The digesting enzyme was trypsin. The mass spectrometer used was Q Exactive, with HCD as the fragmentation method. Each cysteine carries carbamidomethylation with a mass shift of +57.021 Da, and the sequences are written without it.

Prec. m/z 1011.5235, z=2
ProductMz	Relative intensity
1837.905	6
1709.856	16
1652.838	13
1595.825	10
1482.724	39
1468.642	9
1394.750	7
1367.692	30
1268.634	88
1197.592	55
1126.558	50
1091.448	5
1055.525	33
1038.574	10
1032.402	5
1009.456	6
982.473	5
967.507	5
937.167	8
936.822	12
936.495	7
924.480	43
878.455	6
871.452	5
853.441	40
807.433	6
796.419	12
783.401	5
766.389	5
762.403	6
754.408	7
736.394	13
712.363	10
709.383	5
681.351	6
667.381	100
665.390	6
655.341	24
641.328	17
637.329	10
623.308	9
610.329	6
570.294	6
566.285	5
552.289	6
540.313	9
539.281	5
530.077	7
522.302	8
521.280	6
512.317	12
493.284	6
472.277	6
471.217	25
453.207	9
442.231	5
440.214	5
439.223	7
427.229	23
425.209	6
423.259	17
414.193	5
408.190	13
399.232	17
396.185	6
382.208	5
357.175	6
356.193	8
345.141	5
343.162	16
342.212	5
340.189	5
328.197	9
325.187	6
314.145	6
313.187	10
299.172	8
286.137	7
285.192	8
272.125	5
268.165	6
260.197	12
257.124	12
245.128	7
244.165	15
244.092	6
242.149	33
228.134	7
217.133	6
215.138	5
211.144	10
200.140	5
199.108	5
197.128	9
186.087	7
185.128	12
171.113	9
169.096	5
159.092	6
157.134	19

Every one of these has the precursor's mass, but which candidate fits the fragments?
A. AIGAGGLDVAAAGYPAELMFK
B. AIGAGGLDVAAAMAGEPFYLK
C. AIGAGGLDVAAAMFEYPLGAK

B

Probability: 0.99
Peaks accounted for:
157.13  a2+
171.11  internal IG
185.13  b2+
186.09  internal GAG
217.13  internal PF-CO
228.13  internal GGL
242.15  b3+
245.13  internal PF
260.20  y2+
285.19  a4+
286.14  internal GLD
299.17  internal IGAG
313.19  b4+
343.16  internal GGLD
357.18  internal DVAA
399.23  a6+
408.19  internal PFY
423.26  y3+
427.23  b6+
512.32  a7+
522.30  b7-H2O+
540.31  b7+
637.33  b8-H2O+
655.34  b8+
667.38  y5+
736.39  b9-H2O+
754.41  b9+
796.42  y6+
807.43  b10-H2O+
853.44  y7+
924.48  y8+
967.51  b12+
1055.53  y9+
1126.56  y10+
1197.59  y11+
1268.63  y12+
1367.69  y13+
1482.72  y14+
1595.83  y15+
1652.84  y16+
1709.86  y17+
1837.91  y19+